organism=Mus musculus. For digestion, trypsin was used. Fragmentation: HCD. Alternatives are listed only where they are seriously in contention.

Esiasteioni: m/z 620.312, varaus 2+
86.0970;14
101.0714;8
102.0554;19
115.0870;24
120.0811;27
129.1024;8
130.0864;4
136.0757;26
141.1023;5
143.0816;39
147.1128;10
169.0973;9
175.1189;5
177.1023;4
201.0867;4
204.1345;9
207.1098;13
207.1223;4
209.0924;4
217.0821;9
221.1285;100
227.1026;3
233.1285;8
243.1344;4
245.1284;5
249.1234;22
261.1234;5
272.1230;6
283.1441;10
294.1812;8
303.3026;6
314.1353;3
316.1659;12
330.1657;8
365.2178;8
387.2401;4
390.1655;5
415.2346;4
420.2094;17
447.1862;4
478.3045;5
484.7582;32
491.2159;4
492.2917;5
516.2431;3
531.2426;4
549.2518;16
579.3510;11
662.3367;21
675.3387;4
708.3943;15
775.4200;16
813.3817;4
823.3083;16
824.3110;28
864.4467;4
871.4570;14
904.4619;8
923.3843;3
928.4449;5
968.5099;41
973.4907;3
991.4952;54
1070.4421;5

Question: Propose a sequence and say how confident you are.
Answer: TFSELIESEGK - very likely, 90%

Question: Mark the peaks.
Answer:
86.0970: immonium L/I
102.0554: immonium E
120.0811: immonium F
129.1024: y1-18
130.0864: y1-17
147.1128: y1
204.1345: y2
217.0821: internal-SE
221.1285: a2
243.1344: internal-EL
249.1234: b2
330.1657: internal-SEL
420.2094: y4
447.1862: b4-18
531.2426: y5-18
549.2518: y5
662.3367: y6
775.4200: y7
904.4619: y8
973.4907: y9-18
991.4952: y9

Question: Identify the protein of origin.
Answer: Little elongation complex subunit 1 (Ice1, E9Q286), residues 529 to 539.

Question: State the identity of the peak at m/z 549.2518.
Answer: The peak at m/z 549.2518 belongs to y5, i.e. the last 5 residues (ESEGK), charge 1+.

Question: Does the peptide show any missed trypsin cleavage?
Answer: Missed sites: 0.

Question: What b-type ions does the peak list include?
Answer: b2.